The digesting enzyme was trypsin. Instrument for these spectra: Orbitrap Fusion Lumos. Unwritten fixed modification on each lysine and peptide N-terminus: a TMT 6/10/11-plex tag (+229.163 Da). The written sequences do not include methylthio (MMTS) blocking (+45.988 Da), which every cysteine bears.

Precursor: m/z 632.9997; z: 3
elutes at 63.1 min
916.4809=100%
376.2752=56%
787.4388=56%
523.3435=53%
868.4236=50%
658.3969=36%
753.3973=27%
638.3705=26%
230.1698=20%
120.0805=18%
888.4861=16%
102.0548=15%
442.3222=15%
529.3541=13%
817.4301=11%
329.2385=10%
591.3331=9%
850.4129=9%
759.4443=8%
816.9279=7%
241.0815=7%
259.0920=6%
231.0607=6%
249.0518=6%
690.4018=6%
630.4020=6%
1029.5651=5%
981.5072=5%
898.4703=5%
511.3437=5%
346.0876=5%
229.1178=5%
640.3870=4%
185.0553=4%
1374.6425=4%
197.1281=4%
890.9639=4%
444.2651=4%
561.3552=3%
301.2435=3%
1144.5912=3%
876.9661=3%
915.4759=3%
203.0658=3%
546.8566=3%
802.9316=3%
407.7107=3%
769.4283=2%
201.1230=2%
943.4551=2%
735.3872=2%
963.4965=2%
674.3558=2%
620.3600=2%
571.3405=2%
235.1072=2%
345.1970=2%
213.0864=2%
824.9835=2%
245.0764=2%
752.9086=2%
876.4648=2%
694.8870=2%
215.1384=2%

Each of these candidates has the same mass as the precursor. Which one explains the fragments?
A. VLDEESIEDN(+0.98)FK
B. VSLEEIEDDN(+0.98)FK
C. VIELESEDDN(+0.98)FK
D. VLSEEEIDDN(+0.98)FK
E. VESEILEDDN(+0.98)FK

VLSEEEIDDN(+0.98)FK, labeled D. Matched b and y ions by option: 8 for A, 12 for B, 10 for C, 15 for D and 11 for E.

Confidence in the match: 0.99
Assignments: 102.0548: immonium E, 120.0805: immonium F, 201.1230: internal LS, 203.0658: internal DD-CO, 229.1178: internal ID, 230.1698: cleaved tag, 231.0607: internal DD, 241.0815: internal EE-H2O, 259.0920: internal EE, 301.2435: a1, 329.2385: b1, 346.0876: internal DDN(+0.98), 376.2752: y1, 442.3222: b2, 511.3437: b3-H2O, 523.3435: y2, 529.3541: b3, 620.3600: y3-H2O, 630.4020: a4, 638.3705: y3, 640.3870: b4-H2O, 658.3969: b4, 735.3872: y4-H2O, 753.3973: y4, 759.4443: a5, 769.4283: b5-H2O, 787.4388: b5, 850.4129: y5-H2O, 868.4236: y5, 888.4861: a6, 898.4703: b6-H2O, 916.4809: b6, 963.4965: y6-H2O, 981.5072: y6, 1029.5651: b7, 1144.5912: b8, 1374.6425: b10